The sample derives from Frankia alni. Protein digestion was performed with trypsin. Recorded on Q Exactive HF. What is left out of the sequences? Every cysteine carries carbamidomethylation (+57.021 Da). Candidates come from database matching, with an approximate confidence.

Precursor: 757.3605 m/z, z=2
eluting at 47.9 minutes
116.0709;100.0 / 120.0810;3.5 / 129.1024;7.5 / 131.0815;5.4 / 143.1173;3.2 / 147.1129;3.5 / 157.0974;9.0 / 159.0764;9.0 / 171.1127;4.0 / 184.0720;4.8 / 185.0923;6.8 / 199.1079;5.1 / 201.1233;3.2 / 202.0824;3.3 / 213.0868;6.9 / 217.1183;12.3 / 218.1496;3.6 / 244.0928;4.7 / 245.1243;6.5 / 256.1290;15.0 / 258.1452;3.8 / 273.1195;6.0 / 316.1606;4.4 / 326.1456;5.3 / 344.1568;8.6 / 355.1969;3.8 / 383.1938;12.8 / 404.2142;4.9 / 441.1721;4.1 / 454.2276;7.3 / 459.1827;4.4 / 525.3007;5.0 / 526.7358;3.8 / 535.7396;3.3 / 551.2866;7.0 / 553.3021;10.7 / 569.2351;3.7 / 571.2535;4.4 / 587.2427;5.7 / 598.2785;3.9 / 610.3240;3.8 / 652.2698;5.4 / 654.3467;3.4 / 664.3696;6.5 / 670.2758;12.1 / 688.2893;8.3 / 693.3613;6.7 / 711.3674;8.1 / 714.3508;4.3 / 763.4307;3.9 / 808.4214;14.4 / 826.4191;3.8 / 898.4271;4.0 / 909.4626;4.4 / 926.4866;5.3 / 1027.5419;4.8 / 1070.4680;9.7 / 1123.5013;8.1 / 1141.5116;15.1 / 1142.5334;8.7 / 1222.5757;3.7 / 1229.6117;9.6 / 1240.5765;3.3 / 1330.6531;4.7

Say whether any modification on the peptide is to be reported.
No modifications to list.

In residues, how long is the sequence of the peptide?
Number of residues: 17.

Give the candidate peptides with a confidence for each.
{"GSGAADQTPLGDAVGTP": "99%"}

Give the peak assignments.
y1 at 116.07; int. VG-CO at 129.10; int. GT-CO at 131.08; int. LG-CO at 143.12; int. VG at 157.10; int. GT at 159.08; int. LG at 171.11; b3-H2O at 184.07; y2-H2O at 199.11; b3 at 202.08; y2 at 217.12; int. DQ at 244.09; a4 at 245.12; y3-H2O at 256.13; int. VGT at 258.15; b4 at 273.12; a5 at 316.16; b5-H2O at 326.15; b5 at 344.16; y4-H2O at 355.20; int. PLGD at 383.19; b6-H2O at 441.17; int. PLGDA at 454.23; b6 at 459.18; int. PLGDAV at 553.30; b7-H2O at 569.24; b7 at 587.24; y7-H2O at 598.28; b8-H2O at 670.28; b8 at 688.29; y8-H2O at 711.37; y9-H2O at 808.42; b10 at 898.43; y10-H2O at 909.46; b12 at 1070.47; b13-H2O at 1123.50; b13 at 1141.51; b14-H2O at 1222.58; b14 at 1240.58

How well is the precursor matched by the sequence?
Computed m/z 757.3601, giving +0.5 ppm error.

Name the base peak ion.
m/z: 116.0709 | Ion: y1 | Description: the last residue (P), charge 1+

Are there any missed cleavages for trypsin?
No site was missed.

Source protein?
Anti-sigma factor (Partial match) (rshA, Q0RD57), residues 162 to 178.